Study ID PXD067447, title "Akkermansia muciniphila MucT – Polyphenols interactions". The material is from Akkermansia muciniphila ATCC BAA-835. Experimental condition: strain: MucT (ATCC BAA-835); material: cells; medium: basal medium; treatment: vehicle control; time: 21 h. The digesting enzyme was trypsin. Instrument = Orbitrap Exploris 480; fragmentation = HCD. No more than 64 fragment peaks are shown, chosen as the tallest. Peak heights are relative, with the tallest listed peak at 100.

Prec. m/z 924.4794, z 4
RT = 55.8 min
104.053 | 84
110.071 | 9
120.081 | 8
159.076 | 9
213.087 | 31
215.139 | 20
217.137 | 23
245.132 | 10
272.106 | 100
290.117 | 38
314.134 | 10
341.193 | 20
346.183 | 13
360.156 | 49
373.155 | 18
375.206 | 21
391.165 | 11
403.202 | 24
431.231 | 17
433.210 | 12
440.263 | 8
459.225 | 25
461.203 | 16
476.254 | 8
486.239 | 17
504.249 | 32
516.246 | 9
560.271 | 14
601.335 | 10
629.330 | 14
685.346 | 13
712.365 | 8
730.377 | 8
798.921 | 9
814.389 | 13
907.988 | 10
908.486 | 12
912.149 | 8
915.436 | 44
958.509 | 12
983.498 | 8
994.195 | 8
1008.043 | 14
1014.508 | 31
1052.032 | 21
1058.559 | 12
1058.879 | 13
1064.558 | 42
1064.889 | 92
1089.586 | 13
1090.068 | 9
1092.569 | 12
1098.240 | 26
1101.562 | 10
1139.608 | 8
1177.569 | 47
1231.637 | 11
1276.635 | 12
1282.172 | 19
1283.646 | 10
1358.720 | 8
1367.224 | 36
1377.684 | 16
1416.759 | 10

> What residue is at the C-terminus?
K, lysine.

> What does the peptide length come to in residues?
34 residues.

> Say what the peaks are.
272.106 is b3-H2O, 1064.889 is y29^3+ isotope, 104.053 is immonium M, 360.156 is int(PDF), 1177.569 is y10, 915.436 is y8, 1064.558 is y29^3+, 290.117 is b3, 1367.224 is y25^2+, 504.249 is b5, 213.087 is int(PD), 1014.508 is y9, 1098.240 is y30^3+, 459.225 is int(PDFV), 403.202 is b4, 217.137 is int(MI-CO), 1052.032 is y19^2+, 375.206 is a4, 215.139 is int(IT), 341.193 is y3, 1282.172 is y23^2+, 486.239 is b5-H2O, 1377.684 is y12, 461.203 is int(TPDF), 629.330 is int(PDFVGL), 814.389 is y7, 685.346 is y6, 433.210 is int(SMIT), 1276.635 is y11, 1231.637 is y22^2+, 245.132 is int(MI), 1416.759 is y26^2+, 1101.562 is y20^2+, 314.134 is int(TPD), 516.246 is int(PDFVG), 159.076 is b2, 110.071 is immonium H, 983.498 is y18^2+, 440.263 is y4, 120.081 is immonium F, 476.254 is a5

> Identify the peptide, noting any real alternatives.
ASMITPDFVGLTFLVHAGKNFATVYVTENMVGHK - 99%

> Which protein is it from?
Small ribosomal subunit protein uS19 (rpsS, B2UMT6), residues 37 to 70.

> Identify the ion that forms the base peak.
Ion b3-H2O is the peak at m/z 272.106: the first 3 residues (ASM), charge 1+ after loss of water.

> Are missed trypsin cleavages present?
Yes: after K19 (1 in all).